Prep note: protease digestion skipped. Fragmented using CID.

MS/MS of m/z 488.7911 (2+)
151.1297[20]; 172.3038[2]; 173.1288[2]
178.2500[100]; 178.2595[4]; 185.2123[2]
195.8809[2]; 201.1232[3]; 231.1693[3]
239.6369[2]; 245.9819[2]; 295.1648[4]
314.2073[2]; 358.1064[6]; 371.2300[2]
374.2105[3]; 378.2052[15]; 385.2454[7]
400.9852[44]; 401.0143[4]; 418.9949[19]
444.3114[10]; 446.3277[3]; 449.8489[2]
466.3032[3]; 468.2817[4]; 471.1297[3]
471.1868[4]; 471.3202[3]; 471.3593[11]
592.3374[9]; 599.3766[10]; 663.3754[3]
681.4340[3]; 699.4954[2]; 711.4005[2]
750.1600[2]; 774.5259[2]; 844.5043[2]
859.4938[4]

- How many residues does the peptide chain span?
  Residue count: 9.

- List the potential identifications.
  SLIATIM(ox)LV (confidence 0.99)

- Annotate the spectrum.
  378.2052 -> y3, 599.3766 -> b6, 592.3374 -> y5, 385.2454 -> b4, 859.4938 -> b8, 468.2817 -> b5-H2O, 663.3754 -> y6, 231.1693 -> y2, 201.1232 -> b2, 314.2073 -> b3, 173.1288 -> a2

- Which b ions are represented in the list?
  b2, b3, b4, b6 and b8.

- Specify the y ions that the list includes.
  y2, y3, y5 and y6.